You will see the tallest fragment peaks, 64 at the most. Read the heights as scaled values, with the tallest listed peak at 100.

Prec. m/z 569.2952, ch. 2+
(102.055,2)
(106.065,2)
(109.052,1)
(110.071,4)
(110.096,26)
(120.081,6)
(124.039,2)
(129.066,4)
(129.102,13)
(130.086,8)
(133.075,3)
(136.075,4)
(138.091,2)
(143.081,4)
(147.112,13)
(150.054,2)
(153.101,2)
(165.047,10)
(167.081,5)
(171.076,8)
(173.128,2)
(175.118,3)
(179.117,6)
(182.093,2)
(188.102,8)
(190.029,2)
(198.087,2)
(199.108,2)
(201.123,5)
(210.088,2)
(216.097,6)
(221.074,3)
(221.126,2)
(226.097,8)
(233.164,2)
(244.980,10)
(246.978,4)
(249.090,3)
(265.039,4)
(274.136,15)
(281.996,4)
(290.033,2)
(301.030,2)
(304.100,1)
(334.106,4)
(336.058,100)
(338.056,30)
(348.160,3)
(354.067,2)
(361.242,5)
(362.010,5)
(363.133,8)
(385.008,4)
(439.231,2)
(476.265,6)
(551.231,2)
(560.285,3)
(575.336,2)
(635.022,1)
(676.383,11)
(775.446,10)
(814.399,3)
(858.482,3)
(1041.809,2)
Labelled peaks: 147.11 -> y(1) +K; 361.24 -> y(3) +TL; 476.27 -> y(4) +D; 575.34 -> y(5) +V; 676.38 -> y(6) +T; 775.45 -> y(7) +V; 216.10 -> b(2) +NT; 363.13 -> b(3) +M(+15.99); 129.10 -> y(1)-18; 130.09 -> y(1)-17; 858.48 -> y(8)-64; 198.09 -> b(2)-18; 188.10 -> a(2); 560.29 -> prec-18^2+
Top candidate: NTM(+15.99)VTVDTLK - high
PTMs: oxidation on M3
Chemical formula: C47H84N12O18S
Calculated mass: 1136.5747 Da
Explained intensity: 23%
Backbone bonds with an ion: 7 of 9
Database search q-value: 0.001
From protein: Vps60 protein (DASC09_038610, A0AAV5QP96)
Location: 100-109
Measured neutral mass: 1136.576 Da
Order not shown by the fragments: N1-T2, T8-L9

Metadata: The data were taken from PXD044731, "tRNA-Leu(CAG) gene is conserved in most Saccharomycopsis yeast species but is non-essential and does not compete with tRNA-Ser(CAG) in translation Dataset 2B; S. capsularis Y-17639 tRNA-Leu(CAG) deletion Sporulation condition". Taxon: Saccharomycopsis capsularis. The enzyme used for digestion was trypsin. Which instrument? Q Exactive. Peaks come from MaxQuant's processed lists, in which most multiply charged fragments are given as 1+.